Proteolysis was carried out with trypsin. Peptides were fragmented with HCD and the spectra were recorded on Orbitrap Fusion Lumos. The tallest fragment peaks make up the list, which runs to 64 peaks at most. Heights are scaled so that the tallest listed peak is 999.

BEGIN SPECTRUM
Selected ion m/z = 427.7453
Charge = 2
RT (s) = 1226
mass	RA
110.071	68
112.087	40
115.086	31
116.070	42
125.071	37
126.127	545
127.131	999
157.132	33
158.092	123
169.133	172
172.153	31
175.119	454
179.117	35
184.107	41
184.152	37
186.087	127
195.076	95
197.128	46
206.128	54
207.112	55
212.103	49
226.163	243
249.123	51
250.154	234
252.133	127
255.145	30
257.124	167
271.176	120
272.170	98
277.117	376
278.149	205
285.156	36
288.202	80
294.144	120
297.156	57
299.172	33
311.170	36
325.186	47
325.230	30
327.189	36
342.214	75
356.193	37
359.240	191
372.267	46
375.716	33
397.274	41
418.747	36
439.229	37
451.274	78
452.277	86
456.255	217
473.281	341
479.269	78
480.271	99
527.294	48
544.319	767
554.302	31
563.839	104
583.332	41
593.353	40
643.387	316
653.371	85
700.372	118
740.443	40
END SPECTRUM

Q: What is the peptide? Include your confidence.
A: NPVANALR
Probability: 0.99

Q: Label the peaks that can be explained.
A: 544.32 [y5], 175.12 [y1], 473.28 [y4], 643.39 [y6], 456.26 [y4-NH3], 359.24 [y3], 257.12 [int. ANA], 158.09 [y1-NH3], 294.14 [b3-NH3], 271.18 [y2-NH3], 195.08 [b2-NH3], 288.20 [y2], 342.21 [y3-NH3], 212.10 [b2], 527.29 [y5-NH3], 184.11 [a2], 740.44 [y7], 112.09 [R-NH3 immonium], 356.19 [int. VANA], 311.17 [b3], 285.16 [int. VAN], 299.17 [int. NAL]

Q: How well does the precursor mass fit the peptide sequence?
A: Theory gives m/z 427.7458; the error is then -1.1 ppm.

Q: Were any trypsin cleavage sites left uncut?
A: No, none.

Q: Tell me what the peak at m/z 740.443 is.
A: m/z 740.443 represents y7, namely the last 7 residues (PVANALR), charge 1+.

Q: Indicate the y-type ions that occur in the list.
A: y1, y2, y3, y4, y5, y6 and y7.